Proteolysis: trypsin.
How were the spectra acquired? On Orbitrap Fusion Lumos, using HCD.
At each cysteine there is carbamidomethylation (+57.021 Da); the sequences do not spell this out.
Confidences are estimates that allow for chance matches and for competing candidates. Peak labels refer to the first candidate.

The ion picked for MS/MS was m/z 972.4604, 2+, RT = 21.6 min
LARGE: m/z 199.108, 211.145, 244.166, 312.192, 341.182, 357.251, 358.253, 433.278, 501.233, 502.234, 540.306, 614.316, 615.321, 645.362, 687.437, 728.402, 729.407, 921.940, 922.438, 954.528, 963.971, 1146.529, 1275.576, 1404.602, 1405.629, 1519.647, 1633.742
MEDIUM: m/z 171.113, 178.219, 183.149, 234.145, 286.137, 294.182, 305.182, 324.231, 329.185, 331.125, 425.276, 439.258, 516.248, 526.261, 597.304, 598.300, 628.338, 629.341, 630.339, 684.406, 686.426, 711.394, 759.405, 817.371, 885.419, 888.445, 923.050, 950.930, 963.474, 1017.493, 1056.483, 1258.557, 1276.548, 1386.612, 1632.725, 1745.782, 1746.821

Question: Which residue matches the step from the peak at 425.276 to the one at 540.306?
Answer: With a residue mass of 115.027, aspartate (D) matches the gap of 115.030.

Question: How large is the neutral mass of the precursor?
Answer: A neutral mass of 1942.906 Da follows from (m/z − 1.00728) × 2.

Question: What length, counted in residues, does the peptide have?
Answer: Number of residues: 17.

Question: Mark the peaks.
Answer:
234.145  y2 +SK
305.182  y3 +A
433.278  y4 +K
645.362  y6 +PD
759.405  y7 +N
888.445  y8 +E
1017.493  y9 +E
1146.529  y10 +E
1275.576  y11 +E
1404.602  y12 +E
1519.647  y13 +D
1632.725  y14 +L
921.940  y16^2+ +PL
199.108  b2 +TP
312.192  b3 +L
425.276  b4 +L
540.306  b5 +D
1056.483  b9
628.338  y6-17
1258.557  y11-17
1386.612  y12-18
294.182  b3-18
171.113  a2
324.231  int PLL
341.182  int PDK
439.258  int PLLD
922.438  y16^2+ M+1
1633.742  y14 M+1

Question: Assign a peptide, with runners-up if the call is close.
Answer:
- TPLLDEEEEENPDKASK (99%)

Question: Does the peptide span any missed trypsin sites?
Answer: Count: 1. Location: after K14.

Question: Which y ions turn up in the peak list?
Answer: y2, y3, y4, y6, y7, y8, y9, y10, y11, y12, y13, y14 and y16.

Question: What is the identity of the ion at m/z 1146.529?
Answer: m/z 1146.529 corresponds to y10, i.e. the last 10 residues (EEENPDKASK), charge 1+.

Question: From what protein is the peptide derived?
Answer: Plasma membrane calcium-transporting ATPase 4 (ATP2B4, P23634), residues 1181 to 1197.